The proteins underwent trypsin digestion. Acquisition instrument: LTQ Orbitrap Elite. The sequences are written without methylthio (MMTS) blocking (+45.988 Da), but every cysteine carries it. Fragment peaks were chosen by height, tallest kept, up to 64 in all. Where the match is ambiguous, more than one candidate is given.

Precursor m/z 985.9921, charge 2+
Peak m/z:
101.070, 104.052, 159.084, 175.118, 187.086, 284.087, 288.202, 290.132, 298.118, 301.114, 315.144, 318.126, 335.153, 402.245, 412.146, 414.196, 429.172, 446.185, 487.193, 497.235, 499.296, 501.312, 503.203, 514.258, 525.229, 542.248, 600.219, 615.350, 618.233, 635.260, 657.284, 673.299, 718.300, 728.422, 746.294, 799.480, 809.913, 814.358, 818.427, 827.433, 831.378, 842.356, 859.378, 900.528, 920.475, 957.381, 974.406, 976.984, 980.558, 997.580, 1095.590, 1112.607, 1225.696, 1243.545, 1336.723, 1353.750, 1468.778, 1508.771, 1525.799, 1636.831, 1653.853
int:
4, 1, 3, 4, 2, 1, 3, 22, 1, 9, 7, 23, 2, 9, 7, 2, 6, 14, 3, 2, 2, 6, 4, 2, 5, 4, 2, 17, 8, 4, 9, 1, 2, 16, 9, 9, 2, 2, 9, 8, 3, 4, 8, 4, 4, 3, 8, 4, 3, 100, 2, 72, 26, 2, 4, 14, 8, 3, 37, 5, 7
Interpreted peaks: 175.118 y1 | 288.202 y2 | 402.245 y3 | 501.312 y4 | 615.350 y5 | 799.480 y7 | 900.528 y8 | 997.580 y9 | 499.296 y9 2+ | 1112.607 y10 | 1225.696 y11 | 1353.750 y12 | 1468.778 y13 | 1525.799 y14 | 1653.853 y15 | 827.433 y15 2+ | 920.475 y16 2+ | 318.126 b2 | 446.185 b3 | 503.203 b4 | 618.233 b5 | 746.294 b6 | 859.378 b7 | 974.406 b8 | 1243.545 b11 | 980.558 y9-NH3 | 1095.590 y10-NH3 | 1336.723 y12-NH3 | 1508.771 y14-NH3 | 1636.831 y15-NH3 | 818.427 y15-H2O 2+ | 600.219 b5-H2O | 842.356 b7-NH3 | 957.381 b8-NH3 | 290.132 a2 | 718.300 a6 | 831.378 a7 | 976.984 p-H2O 2+ | 301.114 internal-QGD | 315.144 internal-WQ | 414.196 internal-GDQI | 429.172 internal-QGDQ | 487.193 internal-WQGD | 101.070 immonium Q | 104.052 immonium M
Top candidate: MWQGDQIDPTALNVNLR
Certainty: 99%
Mods: none
Molecular formula: C85H135N25O27S
Calculated monoisotopic mass: 1969.9680 Da
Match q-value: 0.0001
Precursor neutral mass: 1969.970 Da